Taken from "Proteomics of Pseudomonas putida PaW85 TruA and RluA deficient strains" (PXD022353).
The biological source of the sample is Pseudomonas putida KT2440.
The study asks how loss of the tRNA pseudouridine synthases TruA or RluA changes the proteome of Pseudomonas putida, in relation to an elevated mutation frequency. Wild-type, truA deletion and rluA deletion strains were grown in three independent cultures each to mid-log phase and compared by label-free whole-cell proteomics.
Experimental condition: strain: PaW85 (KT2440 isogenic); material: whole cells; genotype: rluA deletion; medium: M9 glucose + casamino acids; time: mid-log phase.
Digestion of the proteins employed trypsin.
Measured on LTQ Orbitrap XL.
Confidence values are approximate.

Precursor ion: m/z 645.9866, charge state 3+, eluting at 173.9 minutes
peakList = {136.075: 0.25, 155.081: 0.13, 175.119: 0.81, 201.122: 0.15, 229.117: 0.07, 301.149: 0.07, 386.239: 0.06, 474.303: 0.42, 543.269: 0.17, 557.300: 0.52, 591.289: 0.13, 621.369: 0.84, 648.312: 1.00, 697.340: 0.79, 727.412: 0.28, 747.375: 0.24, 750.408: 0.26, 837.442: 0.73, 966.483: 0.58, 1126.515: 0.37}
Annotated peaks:
  175.12 y1 +R
  474.30 y4 +SLV
  621.37 y5 +F
  750.41 y6 +E
  837.44 y7 +S
  966.48 y8 +E
  1126.52 y9 +C(+57.02)
  301.15 b3 +VSN
  543.27 b5 +IE
  697.34 b7 +PG
  155.08 int. PG
  201.12 int. SL
Proposed sequence: VSNIEPGLC(+57.02)ESEFSLVR, probability 50%; VSNLEPGLC(+57.02)ESEFSLVR, probability 50%
Leucine and isoleucine cannot be told apart here.
Observed mass: 1934.938 Da